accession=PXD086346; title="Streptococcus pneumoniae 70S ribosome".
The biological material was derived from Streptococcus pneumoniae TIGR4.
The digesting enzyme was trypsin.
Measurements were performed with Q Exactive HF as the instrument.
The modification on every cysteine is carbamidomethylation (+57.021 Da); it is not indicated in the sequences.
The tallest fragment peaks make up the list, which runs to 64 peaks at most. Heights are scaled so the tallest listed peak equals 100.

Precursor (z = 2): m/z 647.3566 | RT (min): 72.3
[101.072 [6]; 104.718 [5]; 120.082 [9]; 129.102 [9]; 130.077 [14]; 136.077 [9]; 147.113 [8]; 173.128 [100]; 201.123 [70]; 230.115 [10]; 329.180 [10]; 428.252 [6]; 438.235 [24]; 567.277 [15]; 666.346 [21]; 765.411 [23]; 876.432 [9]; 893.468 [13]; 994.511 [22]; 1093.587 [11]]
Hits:
1. SIVTQVVESGFK, 99%
Modified residues: none
Calculated mass: 1292.6976 Da
Precursor mass error: +0.8 ppm
Share of listed intensity explained: 93%
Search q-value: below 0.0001
Protein match: L-lactate dehydrogenase (ldh, P0A3M9)
Protein positions: 107-118
Measured neutral mass: 1292.699 Da
Order not fixed by the main ion series: S1-I2, S9-F11
Ion assignments: 147.113 is y1, 438.235 is y4, 567.277 is y5, 666.346 is y6, 765.411 is y7, 893.468 is y8, 994.511 is y9, 1093.587 is y10, 201.123 is b2, 129.102 is y1-H2O, 876.432 is y8-NH3, 173.128 is a2, 230.115 is TQ internal, 329.180 is VTQ internal, 428.252 is VTQV internal, 101.072 is Q immonium, 120.082 is F immonium